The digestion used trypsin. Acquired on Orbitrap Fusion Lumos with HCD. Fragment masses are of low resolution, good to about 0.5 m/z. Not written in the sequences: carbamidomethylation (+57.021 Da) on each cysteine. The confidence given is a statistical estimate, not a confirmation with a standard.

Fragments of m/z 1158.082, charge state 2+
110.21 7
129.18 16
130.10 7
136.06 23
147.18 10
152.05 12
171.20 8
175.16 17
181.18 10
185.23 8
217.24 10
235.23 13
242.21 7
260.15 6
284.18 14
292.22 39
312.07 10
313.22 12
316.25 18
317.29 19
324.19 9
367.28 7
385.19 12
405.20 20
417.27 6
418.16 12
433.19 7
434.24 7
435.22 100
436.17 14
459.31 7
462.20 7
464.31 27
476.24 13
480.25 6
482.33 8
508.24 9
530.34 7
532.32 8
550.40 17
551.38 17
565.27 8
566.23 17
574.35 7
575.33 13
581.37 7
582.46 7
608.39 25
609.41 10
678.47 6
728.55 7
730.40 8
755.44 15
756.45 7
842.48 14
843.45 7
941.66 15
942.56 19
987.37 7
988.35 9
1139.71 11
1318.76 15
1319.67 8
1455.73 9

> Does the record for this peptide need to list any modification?
No reportable modification.

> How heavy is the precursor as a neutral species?
Take the m/z, subtract 1.00728, multiply what remains by 2, and you get 2314.149 Da.

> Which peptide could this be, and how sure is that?
YQLAVVWHGQQNLIDDPYR
Match confidence: 99%
Other possibilities: none

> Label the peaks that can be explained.
- 175.16: y(1)
- 435.22: y(3)
- 550.40: y(4)
- 1318.76: y(11)
- 1455.73: y(12)
- 728.55: y(12)^2
- 292.22: b(2)
- 405.20: b(3)
- 476.24: b(4)
- 575.33: b(5)
- 417.27: y(3)-H2O
- 418.16: y(3)-NH3
- 532.32: y(4)-H2O
- 459.31: b(4)-NH3
- 842.48: b(7)-H2O
- 110.21: Imm-H
- 436.17: y(3) isotope
- 1319.67: y(11) isotope

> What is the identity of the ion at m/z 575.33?
The identity of the m/z 575.33 peak is b(5): the first 5 residues (YQLAV), charge 1+.